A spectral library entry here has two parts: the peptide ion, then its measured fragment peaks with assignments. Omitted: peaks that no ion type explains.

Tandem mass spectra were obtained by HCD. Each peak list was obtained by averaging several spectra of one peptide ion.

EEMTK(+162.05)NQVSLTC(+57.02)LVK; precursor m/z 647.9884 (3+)
101.071 [19.3] (immonium Q)
102.055 [22.0] (a1)
104.053 [48.1] (immonium M)
129.101 [29.1] (y1-18)
130.085 [13.5] (y1-17)
133.043 [7.1] (immonium C(cam))
147.112 [20.5] (y1)
173.127 [20.1] (internal-SL-28)
183.112 [7.4] (internal-SL-18)
201.122 [19.6] (internal-SL)
231.096 [31.8] (a2)
241.080 [27.2] (b2-18)
243.106 [7.5] (internal-NQ)
246.180 [20.6] (y2)
259.090 [25.9] (b2)
262.083 [7.9] (internal-TC(+57.02))
274.120 [6.4] (internal-C(+57.02)L)
359.262 [6.8] (y3)
372.121 [15.4] (b3-18)
375.167 [19.9] (internal-LTC(+57.02))
462.192 [7.0] (internal-SLTC(+57.02))
473.168 [7.0] (b4-18)
519.297 [12.8] (y4)
620.343 [26.8] (y5)
733.418 [19.4] (y6)
820.453 [100.0] (y7)
919.523 [17.5] (y8)
Confidence in the match: 99%

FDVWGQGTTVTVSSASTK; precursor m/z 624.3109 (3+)
159.090 [7.3] (y3-18(2+))
173.127 [22.4] (internal-TV-28)
201.122 [6.3] (internal-TV)
235.107 [5.2] (a2)
263.101 [30.8] (b2)
335.190 [5.5] (y3)
362.169 [19.8] (b3)
390.706 [7.0] (y8(2+))
406.224 [7.4] (y4)
493.258 [23.8] (y5)
548.250 [10.5] (b4)
580.290 [99.6] (y6)
618.308 [9.0] (precursor-18(3+))
679.361 [54.5] (y7)
733.324 [10.1] (b6)
755.374 [7.6] (y15(2+))
780.406 [100.0] (y8)
879.469 [11.4] (y9)
974.444 [17.8] (b9-18)
975.425 [9.3] (b9-17)
992.448 [8.8] (b9)
1174.545 [11.3] (b11-18)
Confidence in the match: 99%